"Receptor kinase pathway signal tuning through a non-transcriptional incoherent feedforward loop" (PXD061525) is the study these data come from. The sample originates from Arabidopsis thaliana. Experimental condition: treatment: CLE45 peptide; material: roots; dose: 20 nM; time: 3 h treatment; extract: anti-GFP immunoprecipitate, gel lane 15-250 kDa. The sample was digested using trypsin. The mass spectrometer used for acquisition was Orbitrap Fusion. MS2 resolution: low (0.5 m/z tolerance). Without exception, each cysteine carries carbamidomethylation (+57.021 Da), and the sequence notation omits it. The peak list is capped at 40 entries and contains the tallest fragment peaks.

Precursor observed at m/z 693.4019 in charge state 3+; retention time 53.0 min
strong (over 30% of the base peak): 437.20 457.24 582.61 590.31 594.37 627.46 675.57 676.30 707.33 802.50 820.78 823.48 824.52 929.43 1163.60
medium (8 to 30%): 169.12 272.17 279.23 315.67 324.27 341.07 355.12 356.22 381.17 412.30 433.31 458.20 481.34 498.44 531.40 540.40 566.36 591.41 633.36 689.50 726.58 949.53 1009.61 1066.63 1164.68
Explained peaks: y2 (272.17), y4 (498.44), y5 (627.46), y7 (823.48), y7++ (412.30), y9 (1009.61), y10 (1066.63), y11 (1163.60), y11++ (582.61), b5 (590.31), b7 (802.50), y4-NH3 (481.34), b14++ or y6 (726.58), y7 13C (824.52), y11 13C (1164.68)
First choice: LAIEYIVIPGGEPVELLPR (confident)
Mods: none | Molecular formula: C98H160N22O27 | Share of listed intensity explained: 41% | Backbone bonds with an ion: 9 of 18 | Measured neutral mass: 2077.184 Da